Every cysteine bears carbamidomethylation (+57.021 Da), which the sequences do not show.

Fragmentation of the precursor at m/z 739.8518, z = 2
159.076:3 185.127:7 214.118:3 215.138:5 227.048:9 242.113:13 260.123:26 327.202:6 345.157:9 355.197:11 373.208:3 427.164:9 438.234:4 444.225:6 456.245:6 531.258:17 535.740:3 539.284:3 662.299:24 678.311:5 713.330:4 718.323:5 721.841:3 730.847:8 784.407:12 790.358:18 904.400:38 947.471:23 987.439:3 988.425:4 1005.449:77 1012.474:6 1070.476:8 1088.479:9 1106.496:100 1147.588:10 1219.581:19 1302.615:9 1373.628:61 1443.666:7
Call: TGTLTTNQMSVCR(+10) (confidence 99%)
Mods: a heavy SILAC label on R13 | Molecular formula: C51[13C]6H101N15[15N]4O22S2 | Precursor error: -0.1 ppm | Matched intensity: 69% | Bonds covered: 11 of 12 | Residues whose order the peaks leave open: T1-G2
Peak assignments: b2 (159.076) | y1 (185.127) | internal TL (215.138) | b3-H2O (242.113) | b3 (260.123) | y2 (345.157) | b4-H2O (355.197) | b4 (373.208) | y3 (444.225) | b5-H2O (456.245) | y4 (531.258) | y5 (662.299) | precursor-H2O 2+ (730.847) | y6 (790.358) | y7 (904.400) | y8-H2O (987.439) | y8-NH3 (988.425) | y8 (1005.449) | y9-H2O (1088.479) | y9 (1106.496) | y10 (1219.581) | y11-H2O (1302.615)

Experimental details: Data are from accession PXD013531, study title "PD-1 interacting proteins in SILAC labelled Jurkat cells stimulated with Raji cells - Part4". Origin (species): Homo sapiens. Recorded for this sample: strain: Jurkat T cells with heavy-labelled Raji B cells; material: PD-1-OST affinity-purified complexes from cell lysate; extract: Strep-Tactin affinity purification. Digestion: trypsin. Data were collected on Orbitrap Fusion Lumos. Fragments with a clear isotope pattern were recalculated as singly charged ions.